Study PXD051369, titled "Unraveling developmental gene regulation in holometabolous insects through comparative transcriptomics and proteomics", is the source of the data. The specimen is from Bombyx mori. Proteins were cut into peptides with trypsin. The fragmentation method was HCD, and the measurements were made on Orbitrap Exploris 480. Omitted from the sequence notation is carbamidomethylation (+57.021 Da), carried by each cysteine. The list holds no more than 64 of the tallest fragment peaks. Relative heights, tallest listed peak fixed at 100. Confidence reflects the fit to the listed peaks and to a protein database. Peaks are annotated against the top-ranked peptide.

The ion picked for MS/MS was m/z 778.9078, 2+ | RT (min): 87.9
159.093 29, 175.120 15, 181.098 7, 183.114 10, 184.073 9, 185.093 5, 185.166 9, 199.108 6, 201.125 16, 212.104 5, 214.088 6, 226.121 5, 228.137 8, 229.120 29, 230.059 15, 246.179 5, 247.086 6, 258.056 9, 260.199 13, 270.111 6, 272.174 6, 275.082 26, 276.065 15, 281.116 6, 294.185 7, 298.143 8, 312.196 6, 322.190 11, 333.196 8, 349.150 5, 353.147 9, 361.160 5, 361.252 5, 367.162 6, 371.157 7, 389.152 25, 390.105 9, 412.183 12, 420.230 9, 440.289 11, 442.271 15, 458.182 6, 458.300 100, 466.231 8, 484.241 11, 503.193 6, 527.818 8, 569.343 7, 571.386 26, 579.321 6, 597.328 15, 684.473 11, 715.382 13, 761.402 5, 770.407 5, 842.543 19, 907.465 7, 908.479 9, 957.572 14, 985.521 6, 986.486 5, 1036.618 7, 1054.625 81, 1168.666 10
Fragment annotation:
- 260.199: y2 +IK
- 361.252: y3 +T
- 458.300: y4 +P
- 571.386: y5 +L
- 684.473: y6 +I
- 842.543: y8 +GT
- 957.572: y9 +D
- 1054.625: y10 +P
- 527.818: y10++
- 1168.666: y11 +N
- 229.120: b2 +ID
- 389.152: b3 +C
- 503.193: b4 +N
- 440.289: y4-H2O
- 1036.618: y10-H2O
- 201.125: a2
- 361.160: a3
- 181.098: PT-H2O internal
- 199.108: PT internal
- 212.104: NP internal
- 247.086: CN-CO internal
- 270.111: PDG internal
- 275.082: CN internal
- 276.065: DC internal
- 294.185: LPT-H2O internal
- 312.196: LPT internal
- 371.157: PDGT internal
- 484.241: PDGTI internal
- 597.328: PDGTIL internal
Interpretation: IDCNPDGTILPTIK
Confidence: very high
Modifications: only the fixed ones; Formula: C67H113N17O23S; Calculated monoisotopic mass: 1555.7916 Da; Error: +6.1 ppm; Intensity explained: 62%; Bond coverage: 10 of 13; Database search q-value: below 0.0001; Neutral mass: 1555.801 Da